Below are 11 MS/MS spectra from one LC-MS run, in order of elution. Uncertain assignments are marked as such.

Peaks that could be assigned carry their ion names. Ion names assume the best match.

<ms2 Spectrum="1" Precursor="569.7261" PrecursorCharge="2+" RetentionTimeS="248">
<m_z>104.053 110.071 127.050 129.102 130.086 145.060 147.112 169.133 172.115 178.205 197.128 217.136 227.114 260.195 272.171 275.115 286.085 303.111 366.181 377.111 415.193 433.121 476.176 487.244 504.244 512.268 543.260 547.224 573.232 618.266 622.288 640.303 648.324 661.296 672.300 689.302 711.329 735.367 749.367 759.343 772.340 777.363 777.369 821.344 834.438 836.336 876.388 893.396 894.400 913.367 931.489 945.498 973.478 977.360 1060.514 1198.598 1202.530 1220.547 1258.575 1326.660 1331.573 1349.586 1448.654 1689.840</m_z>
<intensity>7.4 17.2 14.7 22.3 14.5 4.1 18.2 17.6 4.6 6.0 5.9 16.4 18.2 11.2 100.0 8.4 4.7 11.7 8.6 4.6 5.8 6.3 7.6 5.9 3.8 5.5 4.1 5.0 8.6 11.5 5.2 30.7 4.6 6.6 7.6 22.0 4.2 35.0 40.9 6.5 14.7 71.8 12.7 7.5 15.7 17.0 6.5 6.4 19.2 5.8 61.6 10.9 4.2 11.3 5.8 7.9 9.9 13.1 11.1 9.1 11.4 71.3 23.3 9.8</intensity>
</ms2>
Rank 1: unassigned

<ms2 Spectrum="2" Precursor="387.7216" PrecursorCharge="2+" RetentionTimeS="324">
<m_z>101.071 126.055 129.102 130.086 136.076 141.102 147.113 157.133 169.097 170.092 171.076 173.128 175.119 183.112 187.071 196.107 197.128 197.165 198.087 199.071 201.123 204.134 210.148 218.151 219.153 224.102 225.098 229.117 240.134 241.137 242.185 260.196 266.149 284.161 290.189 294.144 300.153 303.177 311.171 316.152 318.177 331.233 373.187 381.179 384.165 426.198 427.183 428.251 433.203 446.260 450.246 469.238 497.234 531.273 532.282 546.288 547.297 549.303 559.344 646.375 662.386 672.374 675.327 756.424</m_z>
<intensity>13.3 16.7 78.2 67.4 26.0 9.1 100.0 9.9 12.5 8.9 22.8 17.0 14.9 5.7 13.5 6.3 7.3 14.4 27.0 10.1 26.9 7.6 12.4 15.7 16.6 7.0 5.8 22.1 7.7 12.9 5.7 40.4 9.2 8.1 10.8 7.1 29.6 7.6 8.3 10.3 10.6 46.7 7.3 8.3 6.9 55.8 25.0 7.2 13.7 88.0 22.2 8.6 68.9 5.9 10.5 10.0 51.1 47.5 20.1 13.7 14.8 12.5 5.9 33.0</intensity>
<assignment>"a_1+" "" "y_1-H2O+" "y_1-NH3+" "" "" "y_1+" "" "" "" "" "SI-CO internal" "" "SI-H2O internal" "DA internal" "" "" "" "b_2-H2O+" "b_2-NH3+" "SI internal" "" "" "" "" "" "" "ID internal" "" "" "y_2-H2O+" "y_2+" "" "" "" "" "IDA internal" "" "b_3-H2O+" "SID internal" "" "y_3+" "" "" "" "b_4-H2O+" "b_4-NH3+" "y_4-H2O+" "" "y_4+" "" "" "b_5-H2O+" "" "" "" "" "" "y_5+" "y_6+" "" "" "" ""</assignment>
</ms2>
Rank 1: QSIDALK
Assignment confidence: confident
Calculated monoisotopic mass: 773.4283 Da
Order taken from the database: none

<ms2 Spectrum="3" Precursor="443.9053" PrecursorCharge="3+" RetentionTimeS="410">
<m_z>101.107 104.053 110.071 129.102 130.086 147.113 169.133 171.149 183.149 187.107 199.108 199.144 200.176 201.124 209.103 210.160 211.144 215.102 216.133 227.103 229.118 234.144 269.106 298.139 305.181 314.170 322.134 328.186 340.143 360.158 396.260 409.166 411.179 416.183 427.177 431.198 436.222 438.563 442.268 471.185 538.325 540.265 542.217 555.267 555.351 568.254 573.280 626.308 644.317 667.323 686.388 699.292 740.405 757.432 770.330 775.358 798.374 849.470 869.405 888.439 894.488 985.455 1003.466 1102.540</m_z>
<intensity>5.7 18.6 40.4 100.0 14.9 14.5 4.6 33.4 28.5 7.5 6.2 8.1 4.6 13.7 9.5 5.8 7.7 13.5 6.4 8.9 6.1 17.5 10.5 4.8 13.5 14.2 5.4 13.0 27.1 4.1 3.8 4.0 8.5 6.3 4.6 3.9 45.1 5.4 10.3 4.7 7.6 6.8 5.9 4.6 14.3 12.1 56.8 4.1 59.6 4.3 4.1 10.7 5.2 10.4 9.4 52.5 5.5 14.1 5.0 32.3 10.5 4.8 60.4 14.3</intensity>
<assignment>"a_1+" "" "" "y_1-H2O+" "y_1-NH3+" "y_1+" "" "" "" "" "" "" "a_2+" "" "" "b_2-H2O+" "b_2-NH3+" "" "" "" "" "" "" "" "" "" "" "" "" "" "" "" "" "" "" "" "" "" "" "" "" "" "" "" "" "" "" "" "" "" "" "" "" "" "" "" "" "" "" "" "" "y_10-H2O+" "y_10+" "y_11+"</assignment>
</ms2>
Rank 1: KVVEGDVNEGGVK
Assignment confidence: probable
Calculated monoisotopic mass: 1328.6936 Da
Order taken from the database: K1-V2, E4-V12

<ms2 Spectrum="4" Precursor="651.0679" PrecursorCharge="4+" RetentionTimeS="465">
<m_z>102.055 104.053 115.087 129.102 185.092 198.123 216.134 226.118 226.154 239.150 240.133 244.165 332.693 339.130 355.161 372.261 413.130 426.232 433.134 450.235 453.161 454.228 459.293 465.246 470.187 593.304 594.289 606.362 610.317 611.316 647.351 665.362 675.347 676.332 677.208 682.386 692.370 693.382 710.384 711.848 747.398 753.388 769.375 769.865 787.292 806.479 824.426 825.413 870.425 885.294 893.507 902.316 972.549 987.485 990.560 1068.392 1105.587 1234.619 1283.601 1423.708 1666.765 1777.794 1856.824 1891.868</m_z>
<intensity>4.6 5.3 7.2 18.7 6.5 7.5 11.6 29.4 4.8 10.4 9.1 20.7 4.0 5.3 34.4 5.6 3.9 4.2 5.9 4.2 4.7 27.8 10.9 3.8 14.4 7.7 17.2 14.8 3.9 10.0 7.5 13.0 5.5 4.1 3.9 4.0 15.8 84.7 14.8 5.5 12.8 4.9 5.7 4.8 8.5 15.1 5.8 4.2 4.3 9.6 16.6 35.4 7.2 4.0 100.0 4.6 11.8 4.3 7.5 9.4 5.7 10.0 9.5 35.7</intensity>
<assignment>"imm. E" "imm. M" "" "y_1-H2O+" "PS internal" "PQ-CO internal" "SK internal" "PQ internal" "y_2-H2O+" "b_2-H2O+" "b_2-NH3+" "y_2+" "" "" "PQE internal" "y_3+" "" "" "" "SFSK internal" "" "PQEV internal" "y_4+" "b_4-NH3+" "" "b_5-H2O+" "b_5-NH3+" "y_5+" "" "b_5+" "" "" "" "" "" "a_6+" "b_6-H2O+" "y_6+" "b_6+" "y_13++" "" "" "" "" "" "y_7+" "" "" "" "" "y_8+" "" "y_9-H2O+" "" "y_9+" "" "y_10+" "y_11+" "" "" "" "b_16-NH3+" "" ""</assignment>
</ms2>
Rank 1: QKPQEVPQENGMEDPSISFSKPK via the M+1 peak
Assignment confidence: probable
Calculated monoisotopic mass: 2599.2588 Da
Order taken from the database: Q1-E5, P7-N10, G11-M12, P22-K23

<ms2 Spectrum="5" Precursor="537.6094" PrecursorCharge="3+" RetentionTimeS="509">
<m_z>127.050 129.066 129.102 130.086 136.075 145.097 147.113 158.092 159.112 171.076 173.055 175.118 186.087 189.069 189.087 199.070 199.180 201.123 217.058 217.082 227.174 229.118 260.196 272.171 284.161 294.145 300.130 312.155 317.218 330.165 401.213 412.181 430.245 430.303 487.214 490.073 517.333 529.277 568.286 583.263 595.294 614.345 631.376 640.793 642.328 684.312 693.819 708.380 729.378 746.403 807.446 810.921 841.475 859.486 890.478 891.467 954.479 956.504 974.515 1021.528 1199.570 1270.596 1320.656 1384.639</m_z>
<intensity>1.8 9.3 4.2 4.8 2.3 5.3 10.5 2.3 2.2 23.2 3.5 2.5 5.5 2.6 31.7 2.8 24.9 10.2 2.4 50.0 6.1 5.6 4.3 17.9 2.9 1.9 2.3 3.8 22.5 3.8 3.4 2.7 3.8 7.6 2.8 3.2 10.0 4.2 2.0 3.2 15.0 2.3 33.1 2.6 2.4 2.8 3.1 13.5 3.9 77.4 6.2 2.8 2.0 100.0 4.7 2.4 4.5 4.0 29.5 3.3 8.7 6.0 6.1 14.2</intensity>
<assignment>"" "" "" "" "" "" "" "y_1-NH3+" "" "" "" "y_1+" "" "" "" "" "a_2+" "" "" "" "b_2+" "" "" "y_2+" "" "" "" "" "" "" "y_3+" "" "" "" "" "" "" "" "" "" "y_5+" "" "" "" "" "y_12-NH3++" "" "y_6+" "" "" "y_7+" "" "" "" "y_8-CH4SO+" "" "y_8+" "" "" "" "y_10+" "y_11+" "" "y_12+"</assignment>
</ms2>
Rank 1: LINANMM[+15.9949]VLGHEPR
Assignment confidence: probable
Calculated monoisotopic mass: 1609.8069 Da
Order taken from the database: N5-M6, G10-H11

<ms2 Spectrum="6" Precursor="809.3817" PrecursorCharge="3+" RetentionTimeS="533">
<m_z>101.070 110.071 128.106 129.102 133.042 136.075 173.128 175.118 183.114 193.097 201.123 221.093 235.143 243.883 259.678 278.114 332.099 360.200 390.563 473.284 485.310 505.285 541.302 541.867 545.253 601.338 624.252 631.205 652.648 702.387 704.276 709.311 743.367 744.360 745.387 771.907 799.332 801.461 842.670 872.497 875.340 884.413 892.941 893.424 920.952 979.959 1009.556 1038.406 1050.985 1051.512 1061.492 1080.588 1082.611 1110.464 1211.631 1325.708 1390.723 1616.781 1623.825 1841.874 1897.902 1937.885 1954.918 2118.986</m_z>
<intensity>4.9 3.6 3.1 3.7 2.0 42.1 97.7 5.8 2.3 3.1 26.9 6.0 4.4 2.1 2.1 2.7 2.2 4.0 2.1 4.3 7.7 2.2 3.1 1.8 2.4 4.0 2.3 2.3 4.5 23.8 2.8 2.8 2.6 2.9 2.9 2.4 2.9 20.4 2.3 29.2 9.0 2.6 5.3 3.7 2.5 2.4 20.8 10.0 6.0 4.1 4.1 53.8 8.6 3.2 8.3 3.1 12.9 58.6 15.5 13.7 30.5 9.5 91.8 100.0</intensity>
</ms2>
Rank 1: unassigned

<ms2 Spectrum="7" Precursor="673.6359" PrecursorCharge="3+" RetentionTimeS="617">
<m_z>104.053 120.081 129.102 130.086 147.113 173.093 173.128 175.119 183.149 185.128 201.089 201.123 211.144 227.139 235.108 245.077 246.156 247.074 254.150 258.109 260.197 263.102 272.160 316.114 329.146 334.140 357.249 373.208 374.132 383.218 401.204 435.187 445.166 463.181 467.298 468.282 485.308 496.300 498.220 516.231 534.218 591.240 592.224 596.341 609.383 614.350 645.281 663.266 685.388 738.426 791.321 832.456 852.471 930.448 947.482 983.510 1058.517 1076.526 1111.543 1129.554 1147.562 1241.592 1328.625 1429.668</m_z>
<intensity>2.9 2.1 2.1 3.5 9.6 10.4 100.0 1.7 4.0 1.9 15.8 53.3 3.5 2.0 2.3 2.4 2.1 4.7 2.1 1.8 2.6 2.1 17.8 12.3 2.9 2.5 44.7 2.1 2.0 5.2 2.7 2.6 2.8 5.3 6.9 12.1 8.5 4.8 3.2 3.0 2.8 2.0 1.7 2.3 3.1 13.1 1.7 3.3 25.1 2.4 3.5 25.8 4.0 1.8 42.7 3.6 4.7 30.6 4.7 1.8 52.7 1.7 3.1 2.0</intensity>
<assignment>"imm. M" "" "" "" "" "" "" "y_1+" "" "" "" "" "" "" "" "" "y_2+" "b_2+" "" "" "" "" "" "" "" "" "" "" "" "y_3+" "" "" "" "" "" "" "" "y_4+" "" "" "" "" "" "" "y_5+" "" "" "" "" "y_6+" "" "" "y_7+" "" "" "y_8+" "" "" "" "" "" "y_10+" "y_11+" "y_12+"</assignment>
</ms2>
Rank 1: MDANSATSEEMNEIIHAR
Assignment confidence: probable
Calculated monoisotopic mass: 2017.8833 Da
Order taken from the database: M1-D2, A3-A6

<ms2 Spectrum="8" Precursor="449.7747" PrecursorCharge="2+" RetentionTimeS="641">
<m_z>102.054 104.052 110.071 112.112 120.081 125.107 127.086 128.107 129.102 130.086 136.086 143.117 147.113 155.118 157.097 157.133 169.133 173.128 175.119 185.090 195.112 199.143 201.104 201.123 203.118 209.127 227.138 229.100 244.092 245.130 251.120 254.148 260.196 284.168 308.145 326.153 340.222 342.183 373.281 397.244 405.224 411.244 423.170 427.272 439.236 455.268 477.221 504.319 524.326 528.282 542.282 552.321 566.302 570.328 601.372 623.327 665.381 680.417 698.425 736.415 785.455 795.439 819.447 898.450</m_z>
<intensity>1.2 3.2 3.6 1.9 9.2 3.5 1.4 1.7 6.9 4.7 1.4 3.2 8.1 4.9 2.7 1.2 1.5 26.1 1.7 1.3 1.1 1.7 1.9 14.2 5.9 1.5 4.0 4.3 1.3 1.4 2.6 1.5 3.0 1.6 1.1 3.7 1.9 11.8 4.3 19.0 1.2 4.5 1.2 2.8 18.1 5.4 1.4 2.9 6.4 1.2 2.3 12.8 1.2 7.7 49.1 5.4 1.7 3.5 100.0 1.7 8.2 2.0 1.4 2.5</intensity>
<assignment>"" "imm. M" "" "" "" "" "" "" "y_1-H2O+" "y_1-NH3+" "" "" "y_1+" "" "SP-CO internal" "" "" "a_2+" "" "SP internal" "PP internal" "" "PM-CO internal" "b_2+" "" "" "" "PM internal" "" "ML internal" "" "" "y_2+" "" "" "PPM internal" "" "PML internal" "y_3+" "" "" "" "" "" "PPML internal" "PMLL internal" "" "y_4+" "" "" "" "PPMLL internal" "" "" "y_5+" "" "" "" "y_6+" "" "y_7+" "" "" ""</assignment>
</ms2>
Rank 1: LSPPMLLK
Assignment confidence: confident
Calculated monoisotopic mass: 897.5358 Da
Order taken from the database: none

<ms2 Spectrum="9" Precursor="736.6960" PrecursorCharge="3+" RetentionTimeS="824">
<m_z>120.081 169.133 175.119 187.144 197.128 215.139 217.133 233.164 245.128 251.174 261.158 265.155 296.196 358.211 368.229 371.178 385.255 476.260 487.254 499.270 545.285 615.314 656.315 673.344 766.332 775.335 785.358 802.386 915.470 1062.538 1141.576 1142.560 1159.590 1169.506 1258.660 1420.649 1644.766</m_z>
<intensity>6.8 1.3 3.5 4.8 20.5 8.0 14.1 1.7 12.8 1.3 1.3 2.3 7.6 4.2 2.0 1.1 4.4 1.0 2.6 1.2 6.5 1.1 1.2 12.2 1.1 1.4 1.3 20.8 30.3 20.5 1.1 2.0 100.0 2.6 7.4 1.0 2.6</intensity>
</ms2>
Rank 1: unidentified

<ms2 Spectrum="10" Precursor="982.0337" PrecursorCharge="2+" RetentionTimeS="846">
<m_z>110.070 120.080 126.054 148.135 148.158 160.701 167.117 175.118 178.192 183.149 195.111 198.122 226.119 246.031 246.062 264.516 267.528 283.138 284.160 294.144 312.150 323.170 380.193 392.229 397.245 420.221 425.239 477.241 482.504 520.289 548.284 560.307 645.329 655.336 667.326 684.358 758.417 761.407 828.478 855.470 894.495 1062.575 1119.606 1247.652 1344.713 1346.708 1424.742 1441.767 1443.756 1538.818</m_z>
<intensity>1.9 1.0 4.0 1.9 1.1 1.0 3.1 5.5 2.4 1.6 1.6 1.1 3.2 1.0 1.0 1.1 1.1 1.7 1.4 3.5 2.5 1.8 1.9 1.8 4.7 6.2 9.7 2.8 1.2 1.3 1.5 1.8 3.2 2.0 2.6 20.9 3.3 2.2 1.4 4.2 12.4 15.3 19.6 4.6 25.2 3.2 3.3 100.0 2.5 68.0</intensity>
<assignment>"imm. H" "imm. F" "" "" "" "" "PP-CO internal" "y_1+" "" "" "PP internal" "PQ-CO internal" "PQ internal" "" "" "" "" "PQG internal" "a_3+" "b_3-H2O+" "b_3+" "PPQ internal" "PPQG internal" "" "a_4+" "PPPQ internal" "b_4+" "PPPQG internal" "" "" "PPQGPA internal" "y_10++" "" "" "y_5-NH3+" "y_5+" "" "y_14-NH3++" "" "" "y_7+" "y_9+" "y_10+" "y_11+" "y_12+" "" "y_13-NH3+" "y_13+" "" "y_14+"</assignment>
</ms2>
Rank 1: [-17.0265]-QSILPPPQGPAPIPFQHR
Assignment confidence: confident
Calculated monoisotopic mass: 1962.0476 Da
Order taken from the database: Q1-I3, P10-A11, P12-I13, P14-H17

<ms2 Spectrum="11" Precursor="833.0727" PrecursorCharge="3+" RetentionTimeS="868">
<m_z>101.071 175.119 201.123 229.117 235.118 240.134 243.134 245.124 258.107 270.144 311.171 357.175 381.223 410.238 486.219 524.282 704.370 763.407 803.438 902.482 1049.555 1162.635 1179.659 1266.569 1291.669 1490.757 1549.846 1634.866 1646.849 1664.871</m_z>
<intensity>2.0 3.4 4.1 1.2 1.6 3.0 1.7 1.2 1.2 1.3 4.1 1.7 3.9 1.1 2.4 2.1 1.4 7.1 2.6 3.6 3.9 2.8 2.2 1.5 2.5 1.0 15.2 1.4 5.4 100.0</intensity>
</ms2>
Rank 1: unassigned

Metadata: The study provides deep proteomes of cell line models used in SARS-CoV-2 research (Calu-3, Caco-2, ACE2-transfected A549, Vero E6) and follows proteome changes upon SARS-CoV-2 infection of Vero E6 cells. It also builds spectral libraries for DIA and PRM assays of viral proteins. The sample: material: cells. Digested with trypsin. Instrument for these spectra: Orbitrap Fusion Lumos.